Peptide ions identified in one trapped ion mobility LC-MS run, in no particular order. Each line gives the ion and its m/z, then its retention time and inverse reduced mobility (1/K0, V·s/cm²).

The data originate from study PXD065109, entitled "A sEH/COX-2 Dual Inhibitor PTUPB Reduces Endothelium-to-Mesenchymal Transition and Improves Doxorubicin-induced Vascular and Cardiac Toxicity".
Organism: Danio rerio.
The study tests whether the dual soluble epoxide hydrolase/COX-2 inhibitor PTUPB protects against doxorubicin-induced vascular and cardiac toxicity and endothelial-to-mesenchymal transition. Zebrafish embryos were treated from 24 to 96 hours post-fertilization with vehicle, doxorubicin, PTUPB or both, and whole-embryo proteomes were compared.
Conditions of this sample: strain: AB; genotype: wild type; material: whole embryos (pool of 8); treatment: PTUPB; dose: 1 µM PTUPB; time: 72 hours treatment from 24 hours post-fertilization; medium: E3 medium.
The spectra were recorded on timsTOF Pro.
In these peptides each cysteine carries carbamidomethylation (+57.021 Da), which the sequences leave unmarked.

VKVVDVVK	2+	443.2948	26.3	0.763
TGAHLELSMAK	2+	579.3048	30.2	0.862
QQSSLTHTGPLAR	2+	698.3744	24.9	0.958
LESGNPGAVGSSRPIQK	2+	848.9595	23.6	1.119
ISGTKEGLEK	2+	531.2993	19.0	0.834
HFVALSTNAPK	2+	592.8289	28.2	0.935
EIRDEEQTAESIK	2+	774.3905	24.3	1.005
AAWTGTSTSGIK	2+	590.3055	27.9	0.874
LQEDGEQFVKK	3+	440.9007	24.6	0.725
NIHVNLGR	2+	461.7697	26.7	0.805
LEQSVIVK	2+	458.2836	27.1	0.777
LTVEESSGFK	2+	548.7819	28.6	0.820
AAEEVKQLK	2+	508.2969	19.7	0.827
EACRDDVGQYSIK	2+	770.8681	25.6	1.031
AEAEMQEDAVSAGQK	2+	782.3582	23.9	0.978
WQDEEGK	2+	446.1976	17.7	0.763
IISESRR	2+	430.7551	16.1	0.772
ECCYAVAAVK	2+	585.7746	27.5	0.934
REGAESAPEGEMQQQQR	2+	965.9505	20.7	1.034
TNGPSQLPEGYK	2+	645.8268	26.7	0.890
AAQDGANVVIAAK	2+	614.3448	27.4	0.877
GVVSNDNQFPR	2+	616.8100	27.9	0.879
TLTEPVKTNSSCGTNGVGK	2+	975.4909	24.5	1.118
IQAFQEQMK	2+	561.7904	28.9	0.868
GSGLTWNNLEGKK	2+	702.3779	33.3	0.960
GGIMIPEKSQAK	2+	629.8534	26.6	0.933
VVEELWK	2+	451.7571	35.8	0.755
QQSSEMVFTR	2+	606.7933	29.1	0.880